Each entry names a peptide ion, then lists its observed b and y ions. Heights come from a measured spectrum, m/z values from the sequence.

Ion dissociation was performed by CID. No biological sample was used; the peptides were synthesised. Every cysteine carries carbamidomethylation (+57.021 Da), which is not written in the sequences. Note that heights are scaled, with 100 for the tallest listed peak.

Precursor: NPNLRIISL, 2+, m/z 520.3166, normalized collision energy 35
212.103 7 b2
219.134 51 y2
298.169 1 b5++
326.146 2 b3
332.218 7 y3
354.711 10 b6++
411.253 25 b7++
414.769 4 y7++
439.230 7 b4
445.302 16 y4
454.769 40 b8++
463.295 100 y8++
595.331 8 b5
601.403 19 y5
708.415 23 b6
714.487 16 y6
821.499 78 b7
828.530 12 y7
908.531 7 b8
925.583 1 y8

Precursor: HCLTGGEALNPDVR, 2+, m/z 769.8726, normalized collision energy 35
274.187 76 y2
298.097 36 b2
389.214 2 y3
411.181 12 b3
457.241 1 y8++
470.221 3 b9++
486.267 38 y4
512.229 7 b4
514.262 1 y10++
527.243 1 b10++
564.786 2 y11++
569.250 6 b5
600.310 29 y5
621.328 1 y12++
626.271 7 b6
682.817 2 b13++
701.343 17 y13++
713.394 19 y6
755.314 21 b7
784.431 24 y7
826.351 13 b8
913.474 12 y8
939.435 27 b9
970.495 18 y9
1027.517 47 y10
1053.478 57 b10
1128.564 73 y11
1150.531 2 b11
1241.648 80 y12
1265.558 100 b12
1364.626 25 b13
1401.679 18 y13

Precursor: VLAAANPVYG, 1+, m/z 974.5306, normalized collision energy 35
284.197 1 b3
338.171 1 y3
355.234 1 b4
426.271 3 b5
435.224 22 y4
540.314 30 b6
549.267 15 y5
620.304 14 y6
637.367 4 b7
691.341 11 y7
736.435 38 b8
762.378 12 y8
875.462 1 y9
899.499 100 b9

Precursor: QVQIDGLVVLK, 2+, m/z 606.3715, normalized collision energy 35
228.134 6 b2
260.197 8 y2
286.213 1 y5++
356.193 7 b3
359.265 10 y3
372.237 2 y7++
428.779 1 y8++
458.334 6 y4
469.277 7 b4
492.808 12 y9++
542.342 2 y10++
571.418 7 y5
584.304 7 b5
628.439 7 y6
641.325 1 b6
743.466 100 y7
754.409 2 b7
853.478 2 b8
856.550 35 y8
952.546 3 b9
984.609 27 y9
1065.630 4 b10
1083.677 1 y10

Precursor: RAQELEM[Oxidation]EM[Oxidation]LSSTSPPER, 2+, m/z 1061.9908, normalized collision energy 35
356.204 5 b3
401.214 2 y3
485.247 44 b4
487.251 3 y9++
498.267 56 y4
575.747 1 b9++
585.299 35 y5
598.331 8 b5
625.290 1 y11++
632.289 6 b10++
686.347 9 y6
698.808 2 y12++
719.321 7 b12++
727.373 100 b6
763.329 5 y13++
769.845 10 b13++
773.379 24 y7
813.361 7 b14++
860.411 6 y8
861.887 2 b15++
874.409 9 b7
884.392 1 y15++
910.414 5 b16++
948.422 4 y16++
973.495 30 y9
974.935 12 b17++
983.940 18 y17++
1003.451 76 b8
1120.530 56 y10
1150.487 11 b9
1249.573 12 y11
1263.571 8 b10
1350.603 20 b11
1396.608 34 y12
1437.635 6 b12
1525.651 8 y13
1538.682 13 b13
1625.715 46 b14
1638.735 41 y14
1767.778 4 y15
1895.836 2 y16
1948.863 41 b17
1966.873 10 y17

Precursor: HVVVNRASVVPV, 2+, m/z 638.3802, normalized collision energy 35
215.139 25 y2
237.135 12 b2
314.207 6 y3
336.203 3 b3
353.211 1 b6++
364.227 1 y7++
388.730 1 b7++
413.276 1 y4
421.248 1 y8++
432.246 4 b8++
435.271 2 b4
481.780 30 b9++
500.308 1 y5
520.317 1 y10++
531.314 100 b10++
549.314 1 b5
569.851 1 y11++
571.345 3 y6
579.841 24 b11++
705.415 2 b6
727.446 2 y7
776.453 2 b7
841.489 4 y8
863.485 2 b8
940.557 9 y9
962.553 18 b9
1039.626 35 y10
1061.621 88 b10
1138.694 3 y11
1158.674 1 b11

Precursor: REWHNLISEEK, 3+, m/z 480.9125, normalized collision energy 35
147.113 3 y1
236.619 1 b3++
276.155 39 y2
286.151 11 b2
303.161 1 y5++
305.148 26 b4++
362.170 100 b5++
405.198 13 y3
416.724 2 y7++
418.712 96 b6++
472.230 6 b3
475.254 55 b7++
485.254 1 y8++
492.230 30 y4
518.770 9 b8++
578.293 12 y9++
583.291 58 b9++
605.314 60 y5
609.289 22 b4
642.815 1 y10++
647.812 22 b10++
718.398 23 y6
723.332 3 b5
832.441 18 y7
836.416 4 b6
949.500 3 b7
1036.532 1 b8
1155.579 1 y9
1165.575 1 b9

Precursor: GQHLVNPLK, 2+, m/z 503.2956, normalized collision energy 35
147.113 1 y1
186.087 3 b2
236.150 1 y4++
260.197 1 y2
268.153 1 b5++
323.146 11 b3
325.174 1 b6++
342.226 1 y6++
357.250 9 y3
373.701 6 b7++
410.756 100 y7++
430.243 4 b8++
436.230 12 b4
471.293 12 y4
474.785 2 y8++
535.299 9 b5
570.361 25 y5
649.342 8 b6
683.445 24 y6
746.394 1 b7
820.504 17 y7
859.478 8 b8

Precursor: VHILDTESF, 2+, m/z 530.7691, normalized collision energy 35
166.086 32 y1
232.155 1 b4++
237.135 6 b2
253.118 60 y2
289.668 1 b5++
340.192 1 b6++
350.219 8 b3
382.161 6 y3
404.714 3 b7++
448.230 39 b8++
463.303 16 b4
481.235 1 y8++
483.209 12 y4
578.330 22 b5
598.235 11 y5
679.377 14 b6
711.320 3 y6
808.420 100 b7
824.404 3 y7
895.452 88 b8
961.463 1 y8

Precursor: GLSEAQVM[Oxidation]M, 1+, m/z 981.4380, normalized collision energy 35
297.094 4 y2
387.187 2 b4
396.162 11 y3
458.225 7 b5
524.221 20 y4
586.283 21 b6
595.258 18 y5
685.352 100 b7
724.300 7 y6
811.332 21 y7
832.387 65 b8
924.417 1 y8